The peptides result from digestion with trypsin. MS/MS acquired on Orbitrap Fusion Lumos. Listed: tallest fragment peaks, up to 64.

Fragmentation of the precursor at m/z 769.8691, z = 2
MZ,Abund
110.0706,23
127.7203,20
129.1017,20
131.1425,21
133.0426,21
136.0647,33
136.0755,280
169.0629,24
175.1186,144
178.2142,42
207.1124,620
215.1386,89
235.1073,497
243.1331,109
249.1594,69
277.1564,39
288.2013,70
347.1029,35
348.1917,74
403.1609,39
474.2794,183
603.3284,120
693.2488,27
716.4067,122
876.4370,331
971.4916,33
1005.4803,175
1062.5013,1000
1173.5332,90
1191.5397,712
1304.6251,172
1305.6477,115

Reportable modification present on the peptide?
Yes, report carbamidomethylation on C7.

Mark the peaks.
* 175.1186 = y1 +R
* 288.2013 = y2 +L
* 474.2794 = y3 +W
* 603.3284 = y4 +E
* 1062.5013 = y8
* 1191.5397 = y9 +E
* 1304.6251 = y10 +L
* 235.1073 = b2 +AY
* 348.1917 = b3 +L
* 1173.5332 = y9-H2O
* 207.1124 = a2
* 215.1386 = internal LE-CO
* 243.1331 = internal LE
* 249.1594 = internal YL-CO
* 277.1564 = internal YL
* 133.0426 = Imm-C(cam)
* 136.0755 = Imm-Y

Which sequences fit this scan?
AYLEAEC(cam)VEWLR
Confidence: 99%

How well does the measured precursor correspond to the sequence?
Referenced to the computed m/z of 769.8690, the error is +0.1 ppm.

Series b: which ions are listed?
b2 and b3.

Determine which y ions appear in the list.
y1, y2, y3, y4, y8, y9 and y10.